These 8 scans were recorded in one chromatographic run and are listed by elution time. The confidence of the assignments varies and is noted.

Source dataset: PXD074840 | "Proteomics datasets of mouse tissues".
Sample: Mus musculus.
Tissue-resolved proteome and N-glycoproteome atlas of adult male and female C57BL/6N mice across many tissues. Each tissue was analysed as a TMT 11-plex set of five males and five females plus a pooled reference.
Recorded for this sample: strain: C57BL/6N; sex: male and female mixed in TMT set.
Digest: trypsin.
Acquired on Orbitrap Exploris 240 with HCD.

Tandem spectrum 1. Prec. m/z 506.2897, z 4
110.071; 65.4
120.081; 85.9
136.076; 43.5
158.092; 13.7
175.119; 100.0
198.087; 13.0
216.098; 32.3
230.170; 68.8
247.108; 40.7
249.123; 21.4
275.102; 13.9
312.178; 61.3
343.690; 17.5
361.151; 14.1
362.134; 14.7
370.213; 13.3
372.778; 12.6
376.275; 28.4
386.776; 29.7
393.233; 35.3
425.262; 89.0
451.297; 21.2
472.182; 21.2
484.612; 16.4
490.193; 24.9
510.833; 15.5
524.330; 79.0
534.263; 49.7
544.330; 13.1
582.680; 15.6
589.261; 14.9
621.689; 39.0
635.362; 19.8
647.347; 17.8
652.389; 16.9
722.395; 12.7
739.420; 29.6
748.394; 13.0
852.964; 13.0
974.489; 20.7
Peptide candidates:
1. FEGK[TMT6plex]K[TMT6plex]PETLGSNTR | 0.90
Modifications: a TMT 6/10/11-plex tag on K4 and a TMT 6/10/11-plex tag on K5 | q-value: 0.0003 | Source protein: UDP-glucuronosyltransferase (Ugt2b34, Q8K154) | Position in protein: 342-355
Annotation: 120.081 (imm F), 158.092 (y1-NH3), 175.119 (y1), 230.170 (cleaved tag), 249.123 (a2), 534.263 (y5), 544.330 (internal EGK[TMT6plex]), 582.680 (y12(3+)), 647.347 (y6), 748.394 (y7), 974.489 (y9)

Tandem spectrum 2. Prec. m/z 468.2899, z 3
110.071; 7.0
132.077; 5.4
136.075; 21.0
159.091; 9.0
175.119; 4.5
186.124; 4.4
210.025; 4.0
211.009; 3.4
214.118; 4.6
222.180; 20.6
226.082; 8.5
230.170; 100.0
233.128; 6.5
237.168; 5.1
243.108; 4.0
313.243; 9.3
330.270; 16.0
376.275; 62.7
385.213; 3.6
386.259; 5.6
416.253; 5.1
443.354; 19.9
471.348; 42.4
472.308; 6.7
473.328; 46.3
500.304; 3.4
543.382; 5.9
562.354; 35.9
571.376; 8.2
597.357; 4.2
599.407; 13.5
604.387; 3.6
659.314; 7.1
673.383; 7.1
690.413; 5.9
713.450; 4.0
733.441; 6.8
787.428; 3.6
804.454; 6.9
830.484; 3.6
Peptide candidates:
1. K[TMT6plex]IQNQWK[TMT6plex] | 0.85
2. [TMT6plex]-KIQNQWK[TMT6plex] | 0.05
Modifications: a TMT 6/10/11-plex tag on K1 and a TMT 6/10/11-plex tag on K7 | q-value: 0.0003 | Source protein: Hydroxymethylglutaryl-CoA synthase, mitochondrial (Hmgcs2, P54869) | Position in protein: 276-282
Annotation for the first candidate: 159.091 (imm W), 230.170 (cleaved tag), 243.108 (internal QN), 330.270 (a1), 376.275 (y1), 443.354 (a2), 471.348 (b2), 562.354 (y2), 599.407 (b3), 673.383 (y3-NH3), 690.413 (y3), 713.450 (b4), 787.428 (y4-NH3), 804.454 (y4)

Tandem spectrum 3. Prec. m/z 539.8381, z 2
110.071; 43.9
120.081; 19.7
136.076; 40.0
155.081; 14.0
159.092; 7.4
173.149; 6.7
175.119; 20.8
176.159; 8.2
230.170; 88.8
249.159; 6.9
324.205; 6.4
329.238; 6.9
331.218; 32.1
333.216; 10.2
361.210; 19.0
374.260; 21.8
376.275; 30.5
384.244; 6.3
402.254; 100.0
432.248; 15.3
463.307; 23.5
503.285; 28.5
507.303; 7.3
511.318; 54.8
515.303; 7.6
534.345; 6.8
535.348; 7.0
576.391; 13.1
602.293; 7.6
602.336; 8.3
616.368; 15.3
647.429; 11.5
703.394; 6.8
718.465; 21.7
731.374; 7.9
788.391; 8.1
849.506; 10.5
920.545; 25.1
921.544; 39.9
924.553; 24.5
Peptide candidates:
1. LIEFLSK[TMT6plex] | 0.45
2. ILEFLSK[TMT6plex] | 0.45
Annotation for the first candidate: 120.081 (imm F), 230.170 (cleaved tag), 376.275 (y1), 463.307 (y2), 503.285 (b4), 576.391 (y3), 616.368 (b5), 703.394 (b6)

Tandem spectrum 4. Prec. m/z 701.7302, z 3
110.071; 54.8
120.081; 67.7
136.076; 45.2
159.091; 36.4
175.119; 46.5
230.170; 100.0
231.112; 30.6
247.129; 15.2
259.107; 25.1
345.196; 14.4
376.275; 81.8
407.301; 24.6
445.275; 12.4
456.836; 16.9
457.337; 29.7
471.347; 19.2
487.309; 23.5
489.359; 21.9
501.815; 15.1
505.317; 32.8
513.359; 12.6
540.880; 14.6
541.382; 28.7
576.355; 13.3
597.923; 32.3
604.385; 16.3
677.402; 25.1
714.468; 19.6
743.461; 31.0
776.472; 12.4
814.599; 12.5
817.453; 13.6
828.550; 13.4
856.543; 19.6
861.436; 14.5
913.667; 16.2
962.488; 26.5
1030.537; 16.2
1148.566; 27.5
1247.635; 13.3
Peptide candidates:
1. K[TMT6plex]LQSGLVWTNC[Carbamidomethyl]WLIR | 0.75
2. [TMT6plex]-KLQSGLVWTNC[Carbamidomethyl]WLIR | 0.15
Source protein: 2-aminomuconic semialdehyde dehydrogenase (Aldh8a1, Q8BH00) | Position in protein: 437-451
Annotation for the first candidate: 159.091 (imm W), 175.119 (y1), 230.170 (cleaved tag), 471.347 (b2), 743.461 (b5), 828.550 (a6), 856.543 (b6), 861.436 (y6), 962.488 (y7), 1148.566 (y8), 1247.635 (y9)

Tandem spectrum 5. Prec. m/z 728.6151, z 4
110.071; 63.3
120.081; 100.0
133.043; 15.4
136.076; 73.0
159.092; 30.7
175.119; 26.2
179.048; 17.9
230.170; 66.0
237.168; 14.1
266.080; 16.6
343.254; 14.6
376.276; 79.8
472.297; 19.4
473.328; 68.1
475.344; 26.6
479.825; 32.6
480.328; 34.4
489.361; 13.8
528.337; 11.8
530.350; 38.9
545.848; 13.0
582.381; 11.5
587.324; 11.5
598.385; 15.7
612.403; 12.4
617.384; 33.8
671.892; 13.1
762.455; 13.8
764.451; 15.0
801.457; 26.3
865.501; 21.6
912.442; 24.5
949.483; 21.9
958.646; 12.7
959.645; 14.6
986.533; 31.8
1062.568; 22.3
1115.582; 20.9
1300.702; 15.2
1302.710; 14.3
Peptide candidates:
1. LPSNVDQSALSC[Carbamidomethyl]SLSADGMLTFSGPK[TMT6plex] | 0.90
Modifications: carbamidomethylation on C12 and a TMT 6/10/11-plex tag on K26 | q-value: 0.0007 | Source protein: Alpha-crystallin A chain (Cryaa, P24622) | Position in protein: 143-168
Annotation: 120.081 (imm F), 133.043 (imm C(cam)), 230.170 (cleaved tag), 237.168 (y2(2+)), 376.276 (y1), 473.328 (y2), 530.350 (y3), 617.384 (y4), 764.451 (y5), 865.501 (y6), 912.442 (b9)

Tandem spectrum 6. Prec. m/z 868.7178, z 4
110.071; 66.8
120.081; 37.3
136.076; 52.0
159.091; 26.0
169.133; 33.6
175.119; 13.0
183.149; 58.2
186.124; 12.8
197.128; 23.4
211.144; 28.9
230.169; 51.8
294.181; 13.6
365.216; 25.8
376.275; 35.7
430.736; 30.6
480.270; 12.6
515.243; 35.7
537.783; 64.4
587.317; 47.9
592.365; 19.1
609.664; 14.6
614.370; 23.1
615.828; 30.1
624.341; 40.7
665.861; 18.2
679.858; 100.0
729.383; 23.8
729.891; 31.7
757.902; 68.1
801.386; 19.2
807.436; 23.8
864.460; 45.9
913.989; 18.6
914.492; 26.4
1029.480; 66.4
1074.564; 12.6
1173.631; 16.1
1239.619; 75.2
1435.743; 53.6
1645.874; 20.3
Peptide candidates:
1. [TMT6plex]-KYAHMVDVGQVGVNVPIPVPLPMFSFTGSR | 0.95
Modifications: a TMT 6/10/11-plex tag on the N-terminus | Source protein: Methylmalonate-semialdehyde/malonate-semialdehyde dehydrogenase [acylating], mitochondrial (Aldh6a1, Q9EQ20) | Position in protein: 459-488
Annotation: 110.071 (imm H), 120.081 (imm F), 136.076 (imm Y), 169.133 (internal VP-CO), 175.119 (y1), 183.149 (internal PI-CO), 197.128 (internal VP), 211.144 (internal PI), 230.169 (cleaved tag), 294.181 (internal PVP), 365.216 (b4(2+)), 430.736 (b5(2+)), 480.270 (b6(2+)), 515.243 (y9(2+)), 537.783 (b7(2+)), 587.317 (b8(2+)), 592.365 (b3), 609.664 (b15(3+)), 615.828 (b9(2+)), 679.858 (b10(2+)), 757.902 (b12(2+)), 801.386 (y7), 807.436 (b13(2+)), 864.460 (b14(2+)), 913.989 (b15(2+)), 914.492 (b15(2+) isotope), 1029.480 (y9), 1074.564 (b7), 1173.631 (b8), 1239.619 (y11), 1435.743 (y13), 1645.874 (y15)

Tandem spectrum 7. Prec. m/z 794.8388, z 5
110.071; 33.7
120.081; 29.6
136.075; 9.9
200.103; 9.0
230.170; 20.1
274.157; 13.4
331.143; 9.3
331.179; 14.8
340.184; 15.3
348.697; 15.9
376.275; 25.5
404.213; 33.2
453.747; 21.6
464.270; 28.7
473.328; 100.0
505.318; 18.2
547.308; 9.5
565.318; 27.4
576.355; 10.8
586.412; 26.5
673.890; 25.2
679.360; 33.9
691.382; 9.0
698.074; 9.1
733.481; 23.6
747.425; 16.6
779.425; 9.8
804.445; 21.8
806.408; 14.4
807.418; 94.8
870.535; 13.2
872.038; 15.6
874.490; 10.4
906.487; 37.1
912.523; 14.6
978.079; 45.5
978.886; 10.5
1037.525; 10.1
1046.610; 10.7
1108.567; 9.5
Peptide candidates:
1. [TMT6plex]-K[TMT6plex]VTLMEEGFNPTVIK[TMT6plex]DTLYFM[Oxidation]DDAEK[TMT6plex] selected as M+3 | 0.90
Modifications: a TMT 6/10/11-plex tag on the N-terminus, a TMT 6/10/11-plex tag on K1, a TMT 6/10/11-plex tag on K15, oxidation on M21 and a TMT 6/10/11-plex tag on K26 | Source protein: Long-chain fatty acid transport protein 2 (Slc27a2, O35488) | Position in protein: 575-600
Annotation: 120.081 (imm F), 136.075 (imm Y), 230.170 (cleaved tag), 376.275 (y1), 505.318 (y2), 576.355 (y3), 673.890 (b8(2+)), 691.382 (y4), 747.425 (b9(2+)), 804.445 (b10(2+)), 806.408 (y5), 807.418 (y5 isotope)

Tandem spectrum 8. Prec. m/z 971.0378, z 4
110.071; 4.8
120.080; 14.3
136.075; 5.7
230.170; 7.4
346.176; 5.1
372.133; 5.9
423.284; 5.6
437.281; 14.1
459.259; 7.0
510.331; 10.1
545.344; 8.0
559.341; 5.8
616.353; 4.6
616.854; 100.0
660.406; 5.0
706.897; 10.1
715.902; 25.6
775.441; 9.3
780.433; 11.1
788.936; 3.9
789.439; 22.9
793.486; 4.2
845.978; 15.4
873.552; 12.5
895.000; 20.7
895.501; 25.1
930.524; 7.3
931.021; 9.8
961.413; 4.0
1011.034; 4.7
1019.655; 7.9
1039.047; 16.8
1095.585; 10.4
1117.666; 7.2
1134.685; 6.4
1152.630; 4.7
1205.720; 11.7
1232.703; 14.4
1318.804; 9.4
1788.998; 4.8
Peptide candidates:
1. [TMT6plex]-TK[TMT6plex]GQPFDPTFLIGC[Carbamidomethyl]APC[Carbamidomethyl]NVIADILFNK[TMT6plex]R selected as M+1 | 0.99
Modifications: a TMT 6/10/11-plex tag on the N-terminus, a TMT 6/10/11-plex tag on K2, carbamidomethylation on C14, carbamidomethylation on C17 and a TMT 6/10/11-plex tag on K27 | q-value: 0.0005 | Source protein: Cytochrome P450 2E1 (Cyp2e1, Q05421) | Position in protein: 161-188
Annotation: 120.080 (imm F), 230.170 (cleaved tag), 346.176 (internal PTF), 372.133 (internal PC[Carbamidomethyl]N), 437.281 (b4(2+)), 459.259 (internal PTFL), 510.331 (y6(2+)), 559.341 (b6(2+)), 616.854 (b7(2+)), 706.897 (b9-H2O(2+)), 715.902 (b9(2+)), 780.433 (b10-H2O(2+)), 789.439 (b10(2+)), 793.486 (y4), 845.978 (b11(2+)), 873.552 (b4), 895.000 (y13(2+)), 895.501 (y13(2+) isotope), 930.524 (y14(2+)), 931.021 (y14(2+) isotope), 1019.655 (y6), 1039.047 (y16(2+)), 1095.585 (y17(2+)), 1117.666 (b6), 1134.685 (y7), 1205.720 (y8), 1232.703 (b7), 1318.804 (y9), 1788.998 (y13)